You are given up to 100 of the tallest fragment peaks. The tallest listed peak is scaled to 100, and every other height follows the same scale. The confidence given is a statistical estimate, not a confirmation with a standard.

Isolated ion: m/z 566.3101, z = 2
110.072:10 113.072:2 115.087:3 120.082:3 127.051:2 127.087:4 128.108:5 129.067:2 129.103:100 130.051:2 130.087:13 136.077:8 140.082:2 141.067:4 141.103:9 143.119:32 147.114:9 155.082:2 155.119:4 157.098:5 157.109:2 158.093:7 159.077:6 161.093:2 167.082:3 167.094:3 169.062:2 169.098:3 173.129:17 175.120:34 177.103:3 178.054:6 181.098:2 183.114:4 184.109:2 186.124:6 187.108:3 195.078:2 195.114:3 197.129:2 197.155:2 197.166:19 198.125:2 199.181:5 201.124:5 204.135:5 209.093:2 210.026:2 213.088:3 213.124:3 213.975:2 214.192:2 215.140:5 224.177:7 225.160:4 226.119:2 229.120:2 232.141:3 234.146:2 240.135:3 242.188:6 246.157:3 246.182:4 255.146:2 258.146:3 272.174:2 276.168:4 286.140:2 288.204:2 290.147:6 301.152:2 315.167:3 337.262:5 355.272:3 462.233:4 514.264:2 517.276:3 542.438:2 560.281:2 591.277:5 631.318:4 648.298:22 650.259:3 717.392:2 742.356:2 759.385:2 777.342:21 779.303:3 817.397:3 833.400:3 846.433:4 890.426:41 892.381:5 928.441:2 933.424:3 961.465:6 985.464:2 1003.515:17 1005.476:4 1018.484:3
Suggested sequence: KLLEGEE(cam)TR, 70%
Observed mass: 1130.606 Da
What each peak is: {"890.426": "y7", "175.120": "y1", "648.298": "y5", "777.342": "y6", "1003.515": "y8", "158.093": "y1-NH3", "224.177": "b2-H2O", "242.188": "b2", "337.262": "b3-H2O", "591.277": "y4", "462.233": "y3", "276.168": "y2", "225.160": "b2-NH3", "355.272": "b3", "214.192": "a2", "234.146": "b4-NH3++", "157.109": "y1-H2O"}

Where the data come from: The sample comes from Homo sapiens. BAR proximity biotinylation on striatal and midbrain sections; streptavidin magnetic bead capture; in-gel trypsin digestion; LC-MS/MS on Orbitrap Fusion; quantified by MaxQuant LFQ and Scaffold total normalized spectra. Recorded for this sample: material: post-mortem brain sections (striatum and midbrain, pooled); extract: streptavidin bead capture of BAR-biotinylated proteins. Proteolytic enzyme: trypsin. Precursors were fragmented using HCD; instrument: Orbitrap Fusion.